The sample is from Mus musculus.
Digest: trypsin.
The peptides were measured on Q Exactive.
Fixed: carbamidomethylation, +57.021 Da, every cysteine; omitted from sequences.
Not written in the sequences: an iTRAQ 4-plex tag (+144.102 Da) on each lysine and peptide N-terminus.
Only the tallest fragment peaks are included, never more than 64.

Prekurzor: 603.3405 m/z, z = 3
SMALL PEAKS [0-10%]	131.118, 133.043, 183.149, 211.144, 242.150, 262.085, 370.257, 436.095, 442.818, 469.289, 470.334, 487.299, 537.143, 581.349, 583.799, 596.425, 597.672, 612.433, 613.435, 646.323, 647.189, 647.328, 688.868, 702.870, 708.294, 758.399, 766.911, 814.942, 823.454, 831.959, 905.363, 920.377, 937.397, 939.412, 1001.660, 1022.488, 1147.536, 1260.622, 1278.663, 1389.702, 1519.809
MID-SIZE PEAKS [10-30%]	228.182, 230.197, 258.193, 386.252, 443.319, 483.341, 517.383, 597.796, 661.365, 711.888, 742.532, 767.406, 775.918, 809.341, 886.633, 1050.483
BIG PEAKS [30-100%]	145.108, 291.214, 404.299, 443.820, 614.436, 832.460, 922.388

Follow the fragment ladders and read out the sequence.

The uncharged mass of the precursor at m/z 603.3405 (3+) is 1807.000 Da.

y ladder as read from the C-terminus, with water plus a proton (19.018) as the base:
y1 291.214: +272.196 = K(+144.10)
y2 404.299: +113.085 = L/I
y3 517.383: +113.084 = L/I
y4 614.436: +97.053 = P
y5 886.633: +272.197 = K(+144.10)
y6 1001.660: +115.027 = D
Mass difference, last y ion to MH+: 806.35 = residues left unassigned

The b ladder begins at 1.007 (a proton) and is read from the N-terminus:
b1 258.193: +257.186 = L/I with the terminal +144.10
b2 386.252: +128.059 = Q
b3 487.299: +101.047 = T
b4 647.328: +160.029 = C(+57.02)
b6 922.388: +275.060 = a gap, perhaps C(+57.02) + D

Between the cleavages of b 647.328 and y 1001.660, by the precursor mass: 160.03 = C(+57.02)

LQTCCDKPLLK, calculated mass 1807.006 Da, is the peptide that was matched. Note that the steps do not separate L from I.

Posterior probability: 0.99
Peak labels: 291.214 -> y(1); 404.299 -> y(2); 517.383 -> y(3); 614.436 -> y(4); 886.633 -> y(5); 443.820 -> y(5)++; 1001.660 -> y(6); 581.349 -> y(7)++; 661.365 -> y(8)++; 711.888 -> y(9)++; 775.918 -> y(10)++; 258.193 -> b(1); 386.252 -> b(2); 487.299 -> b(3); 647.328 -> b(4); 922.388 -> b(6); 597.796 -> b(7)++; 646.323 -> b(8)++; 702.870 -> b(9)++; 596.425 -> y(4)-H2O; 766.911 -> y(10)-H2O++; 767.406 -> y(10)-NH3++; 469.289 -> b(3)-H2O; 905.363 -> b(6)-NH3; 230.197 -> a(1); 597.672 -> p-NH3+++; 183.149 -> int. PL-CO; 211.144 -> int. PL; 262.085 -> int. TC; 370.257 -> int. KP; 436.095 -> int. CCD; 483.341 -> int. KPL; 537.143 -> int. TCCD; 708.294 -> int. CCDK; 133.043 -> imm C(cam); 145.108 -> whole tag